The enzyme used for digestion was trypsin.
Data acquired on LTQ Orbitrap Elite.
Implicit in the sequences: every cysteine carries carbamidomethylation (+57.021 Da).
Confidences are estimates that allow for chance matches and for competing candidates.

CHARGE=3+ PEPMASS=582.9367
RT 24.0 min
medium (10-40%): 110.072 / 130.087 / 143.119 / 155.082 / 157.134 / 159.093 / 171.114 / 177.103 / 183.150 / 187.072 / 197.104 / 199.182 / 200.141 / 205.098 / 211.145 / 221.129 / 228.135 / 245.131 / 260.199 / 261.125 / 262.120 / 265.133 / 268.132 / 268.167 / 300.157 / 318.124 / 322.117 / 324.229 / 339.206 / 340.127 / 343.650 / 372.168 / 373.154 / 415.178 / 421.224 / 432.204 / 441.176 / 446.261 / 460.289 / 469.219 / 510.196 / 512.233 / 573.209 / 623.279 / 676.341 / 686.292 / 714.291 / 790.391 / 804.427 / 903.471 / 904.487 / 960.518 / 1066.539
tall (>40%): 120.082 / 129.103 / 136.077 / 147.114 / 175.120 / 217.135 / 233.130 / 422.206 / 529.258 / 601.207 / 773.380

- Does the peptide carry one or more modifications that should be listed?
  No reportable modification.

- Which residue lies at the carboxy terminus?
  Arginine, written R.

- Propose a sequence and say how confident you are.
  DSHTCLPYPFPPCR
Confidence: 0.99

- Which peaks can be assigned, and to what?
  110.072	imm(H)
120.082	imm(F)
136.077	imm(Y)
175.120	y1+
183.150	internal LP-CO
211.145	internal LP
217.135	internal PF-CO
233.130	internal PY-CO
245.131	internal PF
261.125	internal PY
265.133	y4++
318.124	y2-NH3+
322.117	b3-H2O+
340.127	b3+
415.178	y3-NH3+
432.204	y3+
441.176	b4+
512.233	y4-NH3+
529.258	y4+
573.209	a5+
601.207	b5+
686.292	a6+
714.291	b6+
773.380	y6+

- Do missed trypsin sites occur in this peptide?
  None.